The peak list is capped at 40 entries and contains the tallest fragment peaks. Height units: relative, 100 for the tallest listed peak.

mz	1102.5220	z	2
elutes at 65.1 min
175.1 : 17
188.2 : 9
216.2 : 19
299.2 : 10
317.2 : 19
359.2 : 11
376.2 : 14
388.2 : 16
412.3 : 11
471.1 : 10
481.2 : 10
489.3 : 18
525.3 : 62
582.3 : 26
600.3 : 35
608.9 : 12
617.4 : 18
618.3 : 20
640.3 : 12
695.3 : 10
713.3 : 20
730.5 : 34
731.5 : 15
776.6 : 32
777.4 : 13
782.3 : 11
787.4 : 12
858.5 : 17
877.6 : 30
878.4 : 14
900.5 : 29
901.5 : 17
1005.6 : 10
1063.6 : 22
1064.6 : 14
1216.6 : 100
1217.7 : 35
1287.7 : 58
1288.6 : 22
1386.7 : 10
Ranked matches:
1. EGDTGGTISVAPNFAFDHAAAR | very high, 99%
Chemical formula: C95H142N28O33
Mass error: +0.0 ppm
Protein: Long-chain-fatty-acid--AMP ligase FadD32 (fadD32, A0R618)
Residues: 271-292
Organism: Mycolicibacterium smegmatis
Interpreted peaks: 175.1 is y1, 317.2 is y3, 388.2 is y4, 525.3 is y5, 640.3 is y6, 787.4 is y7, 858.5 is y8, 1005.6 is y9, 1216.6 is y11, 608.9 is y11 2+, 1287.7 is y12, 1386.7 is y13, 618.3 is b7, 299.2 is y3-H2O, 600.3 is b7-H2O, 713.3 is b8-H2O, 489.3 is a6, 1217.7 is y11 M+1, 1288.6 is y12 M+1

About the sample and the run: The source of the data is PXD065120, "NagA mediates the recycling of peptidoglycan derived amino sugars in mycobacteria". Taxon: Mycolicibacterium smegmatis. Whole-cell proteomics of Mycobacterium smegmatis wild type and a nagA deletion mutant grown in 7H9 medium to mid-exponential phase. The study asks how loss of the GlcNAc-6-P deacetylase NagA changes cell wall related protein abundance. Recorded for this sample: material: whole cells; medium: Middlebrook 7H9; time: mid-exponential phase (OD600 0.8); genotype: nagA deletion mutant. Proteolysis: trypsin. Mass spectrometer used: Orbitrap Fusion. MS2 resolution: low (0.5 m/z tolerance).